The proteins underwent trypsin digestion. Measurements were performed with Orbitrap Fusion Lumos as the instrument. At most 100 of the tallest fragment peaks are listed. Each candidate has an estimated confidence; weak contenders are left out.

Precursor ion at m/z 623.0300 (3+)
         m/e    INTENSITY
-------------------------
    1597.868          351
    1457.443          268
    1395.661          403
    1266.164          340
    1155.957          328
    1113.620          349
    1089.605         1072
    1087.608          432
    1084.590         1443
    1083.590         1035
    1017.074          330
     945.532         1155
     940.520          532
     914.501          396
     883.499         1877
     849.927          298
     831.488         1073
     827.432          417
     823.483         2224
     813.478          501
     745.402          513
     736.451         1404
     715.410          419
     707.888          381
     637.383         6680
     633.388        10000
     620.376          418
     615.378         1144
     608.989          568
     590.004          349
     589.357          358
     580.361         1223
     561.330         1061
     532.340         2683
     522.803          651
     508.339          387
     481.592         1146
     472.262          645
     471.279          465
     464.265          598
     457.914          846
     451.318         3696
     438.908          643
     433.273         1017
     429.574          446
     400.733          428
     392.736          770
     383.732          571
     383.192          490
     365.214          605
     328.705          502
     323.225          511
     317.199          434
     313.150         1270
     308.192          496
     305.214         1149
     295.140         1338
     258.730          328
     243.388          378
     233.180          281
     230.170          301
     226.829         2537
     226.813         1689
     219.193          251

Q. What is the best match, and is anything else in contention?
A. (tmtpro)-GAVTPTNVSVGEK(tmtpro) (confident)

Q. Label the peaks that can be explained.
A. b4 633.388, y3 637.383, y1 451.318, b3 532.340, y5 823.483, y4 736.451, int PTN-H2O 295.140, int PTN 313.150, y2 580.361, b7 945.532, whole tag 305.214, b4-H2O 615.378, b6 831.488, b2 433.273, b6-H2O 813.478, b9-H2O 1113.620

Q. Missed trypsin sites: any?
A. No missed cleavages.

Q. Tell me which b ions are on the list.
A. b2, b3, b4, b6 and b7.